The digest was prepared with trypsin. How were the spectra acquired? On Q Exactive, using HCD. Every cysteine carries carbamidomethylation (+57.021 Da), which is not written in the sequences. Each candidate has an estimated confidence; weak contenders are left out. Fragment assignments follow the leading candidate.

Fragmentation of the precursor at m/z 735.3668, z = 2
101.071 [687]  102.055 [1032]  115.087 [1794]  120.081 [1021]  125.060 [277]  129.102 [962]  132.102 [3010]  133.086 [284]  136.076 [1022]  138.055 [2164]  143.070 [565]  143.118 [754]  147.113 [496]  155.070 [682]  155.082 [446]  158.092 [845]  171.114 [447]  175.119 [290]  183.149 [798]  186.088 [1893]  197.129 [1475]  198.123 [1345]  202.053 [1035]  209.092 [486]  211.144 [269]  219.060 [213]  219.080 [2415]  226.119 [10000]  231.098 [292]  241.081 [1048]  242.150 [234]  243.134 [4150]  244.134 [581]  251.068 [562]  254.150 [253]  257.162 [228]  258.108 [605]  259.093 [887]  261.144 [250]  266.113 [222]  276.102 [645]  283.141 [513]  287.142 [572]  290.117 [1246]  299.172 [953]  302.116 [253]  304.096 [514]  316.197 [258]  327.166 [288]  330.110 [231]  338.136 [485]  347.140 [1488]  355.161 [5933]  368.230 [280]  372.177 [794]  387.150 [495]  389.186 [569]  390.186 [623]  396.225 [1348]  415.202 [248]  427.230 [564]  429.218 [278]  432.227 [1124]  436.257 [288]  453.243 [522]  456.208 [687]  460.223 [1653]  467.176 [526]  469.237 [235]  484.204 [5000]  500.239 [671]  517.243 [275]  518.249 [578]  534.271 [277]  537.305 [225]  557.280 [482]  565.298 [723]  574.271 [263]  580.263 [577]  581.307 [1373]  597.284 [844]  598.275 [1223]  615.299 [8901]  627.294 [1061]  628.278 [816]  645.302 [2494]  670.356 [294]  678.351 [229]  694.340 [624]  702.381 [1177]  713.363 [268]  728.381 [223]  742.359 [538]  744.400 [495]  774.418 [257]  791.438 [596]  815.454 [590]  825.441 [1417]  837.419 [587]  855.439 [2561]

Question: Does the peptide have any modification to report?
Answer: Yes, specifically oxidation on M2.

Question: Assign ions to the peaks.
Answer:
m/z 101.071: immonium Q
m/z 102.055: immonium E
m/z 132.102: y1
m/z 155.082: b2-CH4SO
m/z 219.080: b2
m/z 226.119: b3-CH4SO
m/z 242.150: int. AGL
m/z 243.134: y2-H2O
m/z 261.144: y2
m/z 276.102: int. M[+15.9949]AG
m/z 283.141: b4-CH4SO
m/z 290.117: b3
m/z 299.172: int. LGQ
m/z 347.140: b4
m/z 355.161: int. PQE
m/z 372.177: y3-H2O
m/z 387.150: int. QEE
m/z 389.186: int. M[+15.9949]AGL
m/z 390.186: y3
m/z 396.225: b5-CH4SO
m/z 432.227: a5
m/z 436.257: int. QPLP
m/z 453.243: b6-CH4SO
m/z 460.223: b5
m/z 484.204: int. PQEE
m/z 500.239: y4-H2O
m/z 517.243: b6
m/z 518.249: y4
m/z 565.298: int. PLPQE
m/z 581.307: b7-CH4SO
m/z 597.284: y5-H2O
m/z 598.275: y5-NH3
m/z 615.299: y5
m/z 627.294: b7-H2O
m/z 628.278: b7-NH3
m/z 645.302: b7
m/z 694.340: int. PLPQEE
m/z 728.381: y6
m/z 742.359: b8
m/z 791.438: b9-CH4SO
m/z 825.441: y7
m/z 855.439: b9

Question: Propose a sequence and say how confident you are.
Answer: AM[+15.9949]AGLGQPLPQEEL - 99%